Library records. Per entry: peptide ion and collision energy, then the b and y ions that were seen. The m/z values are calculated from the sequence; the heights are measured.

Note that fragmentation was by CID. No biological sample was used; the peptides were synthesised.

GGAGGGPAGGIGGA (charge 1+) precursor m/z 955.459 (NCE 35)
431.225: 3% = y6
454.204: 2% = b7
525.242: 17% = b8
582.263: 7% = b9
599.315: 34% = y8
639.284: 9% = b10
656.336: 15% = y9
713.358: 14% = y10
752.369: 100% = b11
770.379: 13% = y11
809.390: 27% = b12
866.411: 35% = b13

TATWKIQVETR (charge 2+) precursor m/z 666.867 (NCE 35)
274.140: 6% = b3
276.167: 35% = y2
294.661: 2% = b5++
373.214: 4% = y6++
405.209: 11% = y3
415.232: 5% = b7++
437.261: 9% = y7++
460.219: 7% = b4
504.278: 16% = y4
529.287: 3% = b9++
530.301: 28% = y8++
580.825: 62% = y9++
588.314: 8% = b5
616.343: 8% = y10++
632.336: 46% = y5
701.398: 19% = b6
745.420: 100% = y6
829.457: 10% = b7
873.515: 61% = y7
928.525: 8% = b8
1057.568: 20% = b9
1059.595: 16% = y8
1158.615: 2% = b10
1160.642: 7% = y9

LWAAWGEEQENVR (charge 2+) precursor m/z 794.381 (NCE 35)
274.187: 2% = y2
300.171: 10% = b2
371.208: 13% = b3
388.230: 6% = y3
442.245: 17% = b4
517.273: 12% = y4
573.762: 5% = y9++
609.281: 1% = y10++
628.324: 33% = b5
644.799: 9% = y11++
645.331: 12% = y5
685.346: 7% = b6
737.839: 7% = y12++
774.374: 17% = y6
814.388: 6% = b7
903.417: 16% = y7
943.431: 11% = b8
960.438: 100% = y8
1071.489: 8% = b9
1146.517: 51% = y9
1200.532: 7% = b10
1217.555: 26% = y10
1288.592: 32% = y11
1314.575: 4% = b11
1413.643: 8% = b12

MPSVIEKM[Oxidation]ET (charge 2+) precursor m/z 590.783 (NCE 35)
229.101: 11% = b2
249.108: 4% = y2
316.133: 11% = b3
383.686: 10% = y6++
396.144: 8% = y3
415.201: 17% = b4
433.220: 1% = y7++
466.733: 6% = b8++
476.736: 7% = y8++
524.238: 25% = y4
525.263: 100% = y9++
528.285: 26% = b5
531.254: 73% = b9++
653.281: 43% = y5
657.328: 17% = b6
766.365: 82% = y6
785.423: 16% = b7
865.434: 12% = y7
932.458: 12% = b8
952.466: 31% = y8
1049.518: 16% = y9
1061.501: 9% = b9

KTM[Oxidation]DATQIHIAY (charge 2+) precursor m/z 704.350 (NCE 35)
366.202: 1% = y3
492.212: 6% = b4
503.261: 9% = y4
521.753: 87% = b9++
563.249: 3% = b5
578.295: 82% = b10++
613.814: 100% = b11++
616.345: 3% = y5
640.303: 4% = y11++
664.297: 4% = b6
744.404: 1% = y6
792.356: 4% = b7
845.452: 3% = y7
905.440: 22% = b8
916.489: 6% = y8
1031.516: 2% = y9
1042.499: 10% = b9
1178.551: 2% = y10
1279.599: 6% = y11

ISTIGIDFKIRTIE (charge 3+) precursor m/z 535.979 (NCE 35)
201.123: 10% = b2
453.774: 40% = y7++
511.287: 2% = y8++
518.293: 10% = y4
567.830: 5% = y9++
596.340: 57% = y10++
652.882: 26% = y11++
700.388: 5% = b7
703.406: 100% = y12++
729.938: 7% = b13++
746.922: 45% = y13++

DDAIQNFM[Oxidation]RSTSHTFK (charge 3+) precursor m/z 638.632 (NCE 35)
231.061: 6% = b2
302.098: 16% = b3
415.182: 5% = b4
482.254: 2% = y8++
532.288: 2% = y4
543.241: 1% = b5
554.248: 2% = b9++
555.772: 5% = y9++
597.764: 1% = b10++
619.320: 4% = y5
629.306: 5% = y10++
686.327: 25% = y11++
720.367: 2% = y6
750.357: 100% = y12++
760.333: 2% = b13++
807.400: 42% = y7
810.857: 4% = b14++
842.417: 24% = y14++
884.391: 3% = b15++

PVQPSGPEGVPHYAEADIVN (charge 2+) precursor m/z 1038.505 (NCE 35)
325.187: 15% = b3
422.240: 1% = b4
509.272: 4% = b5
531.277: 1% = y5
566.293: 4% = b6
660.320: 2% = y6
663.346: 1% = b7
673.330: 1% = b13++
707.336: 2% = y13++
708.849: 2% = b14++
731.357: 2% = y7
773.370: 7% = b15++
784.373: 13% = y15++
792.389: 11% = b8
808.889: 14% = b16++
849.410: 5% = b9
866.402: 82% = b17++
876.415: 21% = y17++
894.420: 3% = y8
922.944: 100% = b18++
940.445: 16% = y18++
948.479: 55% = b10
972.479: 87% = b19++
989.979: 2% = y19++
1128.532: 60% = y10
1182.590: 8% = b12
1227.600: 2% = y11
1284.622: 9% = y12
1345.654: 12% = b13
1416.691: 8% = b14
1510.717: 6% = y14
1545.733: 5% = b15
1567.739: 5% = y15
1616.770: 3% = b16
1731.797: 3% = b17
1751.823: 30% = y17
1844.881: 1% = b18

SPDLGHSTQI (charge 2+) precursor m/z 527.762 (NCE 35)
185.092: 3% = b2
260.160: 7% = y2
300.119: 13% = b3
347.661: 2% = b7++
361.208: 3% = y3
398.185: 4% = b8++
413.203: 11% = b4
435.719: 11% = y8++
448.240: 11% = y4
462.215: 100% = b9++
470.225: 3% = b5
484.246: 14% = y9++
585.299: 2% = y5
607.283: 9% = b6
642.321: 17% = y6
694.315: 5% = b7
755.405: 11% = y7
795.363: 14% = b8
870.432: 10% = y8
923.422: 22% = b9

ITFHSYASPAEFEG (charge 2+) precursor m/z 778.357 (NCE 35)
352.150: 11% = y3
481.193: 3% = y4
499.266: 2% = b4
502.745: 2% = b9++
552.230: 4% = y5
586.298: 3% = b5
602.785: 20% = b11++
649.283: 54% = y6
671.291: 3% = y12++
676.320: 40% = b12++
721.815: 3% = y13++
736.315: 24% = y7
740.841: 100% = b13++
749.362: 14% = b6
807.352: 4% = y8
820.399: 28% = b7
907.431: 56% = b8
970.415: 2% = y9
1057.447: 2% = y10
1075.521: 12% = b10
1204.563: 48% = b11
1351.632: 15% = b12

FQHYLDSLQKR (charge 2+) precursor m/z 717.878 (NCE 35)
276.134: 3% = b2
303.214: 2% = y2
413.193: 13% = b3
431.272: 3% = y3
511.785: 3% = y8++
544.357: 3% = y4
576.257: 9% = b4
580.315: 100% = y9++
631.389: 37% = y5
644.344: 3% = y10++
689.341: 14% = b5
746.416: 19% = y6
804.367: 21% = b6
859.500: 32% = y7
891.400: 1% = b7
1004.484: 3% = b8
1022.563: 33% = y8
1132.542: 5% = b9
1159.622: 18% = y9
1260.637: 6% = b10

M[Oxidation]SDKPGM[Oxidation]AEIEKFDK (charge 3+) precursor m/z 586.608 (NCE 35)
235.075: 5% = b2
350.102: 10% = b3
390.219: 24% = y6++
409.208: 14% = y3
425.675: 10% = b8++
454.740: 5% = y7++
490.258: 38% = y8++
537.303: 33% = y4
546.739: 14% = b10++
563.776: 10% = y9++
575.249: 57% = b5
611.260: 5% = b11++
632.271: 19% = b6
640.813: 100% = y11++
666.346: 33% = y5
704.861: 29% = y12++
748.842: 5% = b13++
762.374: 52% = y13++
779.306: 57% = b7
806.355: 86% = b14++
850.343: 5% = b8
908.472: 14% = y7
979.386: 19% = b9

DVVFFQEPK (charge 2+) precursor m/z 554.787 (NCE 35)
215.103: 35% = b2
244.166: 7% = y2
314.171: 37% = b3
373.208: 14% = y3
447.740: 62% = y7++
461.239: 20% = b4
501.267: 14% = y4
608.308: 11% = b5
648.335: 38% = y5
736.366: 14% = b6
795.404: 100% = y6
865.409: 11% = b7
894.472: 76% = y7

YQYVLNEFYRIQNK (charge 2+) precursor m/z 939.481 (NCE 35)
292.129: 43% = b2
389.214: 12% = y3
455.193: 46% = b3
484.769: 2% = y7++
502.298: 25% = y4
549.291: 3% = y8++
554.261: 13% = b4
606.312: 5% = y9++
658.399: 46% = y5
662.854: 11% = y10++
667.345: 9% = b5
688.835: 4% = b10++
712.388: 14% = y11++
745.377: 2% = b11++
781.388: 6% = b6
793.920: 58% = y12++
809.407: 15% = b12++
821.463: 40% = y6
857.949: 26% = y13++
866.428: 9% = b13++
910.430: 20% = b7
968.531: 61% = y7
1057.499: 6% = b8
1097.574: 40% = y8
1211.617: 100% = y9
1220.562: 9% = b9
1324.701: 90% = y10
1376.663: 35% = b10
1423.769: 27% = y11
1489.747: 47% = b11
1586.833: 23% = y12
1617.806: 39% = b12
1714.891: 2% = y13
1731.849: 8% = b13